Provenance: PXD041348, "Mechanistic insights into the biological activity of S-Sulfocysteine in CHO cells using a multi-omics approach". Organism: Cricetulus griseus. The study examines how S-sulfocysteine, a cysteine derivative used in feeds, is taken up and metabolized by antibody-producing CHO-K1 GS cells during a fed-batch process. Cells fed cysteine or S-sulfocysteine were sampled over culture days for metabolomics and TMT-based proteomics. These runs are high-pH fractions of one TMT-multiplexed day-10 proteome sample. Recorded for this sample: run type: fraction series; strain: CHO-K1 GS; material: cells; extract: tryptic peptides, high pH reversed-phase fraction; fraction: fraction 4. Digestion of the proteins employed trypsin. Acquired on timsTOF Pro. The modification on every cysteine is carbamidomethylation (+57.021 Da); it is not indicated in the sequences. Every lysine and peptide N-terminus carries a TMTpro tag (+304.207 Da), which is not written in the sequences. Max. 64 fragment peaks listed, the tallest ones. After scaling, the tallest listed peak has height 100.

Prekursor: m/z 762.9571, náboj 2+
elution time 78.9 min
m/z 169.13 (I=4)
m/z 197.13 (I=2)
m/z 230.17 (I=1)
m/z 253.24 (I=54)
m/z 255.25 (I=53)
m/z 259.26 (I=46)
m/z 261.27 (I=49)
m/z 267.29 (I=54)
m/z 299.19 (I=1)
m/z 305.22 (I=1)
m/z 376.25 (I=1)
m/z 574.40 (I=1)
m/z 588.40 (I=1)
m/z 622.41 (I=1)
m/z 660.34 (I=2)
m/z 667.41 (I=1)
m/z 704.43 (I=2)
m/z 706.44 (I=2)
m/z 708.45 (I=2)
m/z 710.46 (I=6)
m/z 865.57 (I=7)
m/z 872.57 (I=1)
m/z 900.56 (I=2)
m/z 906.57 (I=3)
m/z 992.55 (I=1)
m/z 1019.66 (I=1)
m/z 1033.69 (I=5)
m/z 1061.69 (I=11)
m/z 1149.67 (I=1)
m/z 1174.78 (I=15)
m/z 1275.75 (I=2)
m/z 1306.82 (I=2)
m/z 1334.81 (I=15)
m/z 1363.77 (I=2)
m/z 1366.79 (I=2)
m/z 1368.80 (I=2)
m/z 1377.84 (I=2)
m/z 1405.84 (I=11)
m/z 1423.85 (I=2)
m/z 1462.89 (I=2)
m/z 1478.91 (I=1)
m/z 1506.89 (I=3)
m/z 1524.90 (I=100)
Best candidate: AGKPVICAT (confidence 0.85)
Modified residues: only the fixed ones; Precursor error: +0.4 ppm; Intensity explained: 34%; Termini: one end was not made by the enzyme; Residues the ladder does not order: G2-K3, P4-V5
Annotation:
m/z 169.13 (I=4) = n/a
m/z 197.13 (I=2) = n/a
m/z 230.17 (I=1) = n/a
m/z 253.24 (I=54) = n/a
m/z 255.25 (I=53) = n/a
m/z 259.26 (I=46) = n/a
m/z 261.27 (I=49) = n/a
m/z 267.29 (I=54) = n/a
m/z 299.19 (I=1) = n/a
m/z 305.22 (I=1) = n/a
m/z 376.25 (I=1) = b1
m/z 574.40 (I=1) = n/a
m/z 588.40 (I=1) = n/a
m/z 622.41 (I=1) = n/a
m/z 660.34 (I=2) = y6
m/z 667.41 (I=1) = n/a
m/z 704.43 (I=2) = n/a
m/z 706.44 (I=2) = n/a
m/z 708.45 (I=2) = n/a
m/z 710.46 (I=6) = n/a
m/z 865.57 (I=7) = b3
m/z 872.57 (I=1) = n/a
m/z 900.56 (I=2) = n/a
m/z 906.57 (I=3) = n/a
m/z 992.55 (I=1) = n/a
m/z 1019.66 (I=1) = n/a
m/z 1033.69 (I=5) = n/a
m/z 1061.69 (I=11) = b5
m/z 1149.67 (I=1) = y8
m/z 1174.78 (I=15) = b6
m/z 1275.75 (I=2) = n/a
m/z 1306.82 (I=2) = n/a
m/z 1334.81 (I=15) = b7
m/z 1363.77 (I=2) = n/a
m/z 1366.79 (I=2) = n/a
m/z 1368.80 (I=2) = n/a
m/z 1377.84 (I=2) = n/a
m/z 1405.84 (I=11) = b8
m/z 1423.85 (I=2) = n/a
m/z 1462.89 (I=2) = n/a
m/z 1478.91 (I=1) = n/a
m/z 1506.89 (I=3) = n/a
m/z 1524.90 (I=100) = precursor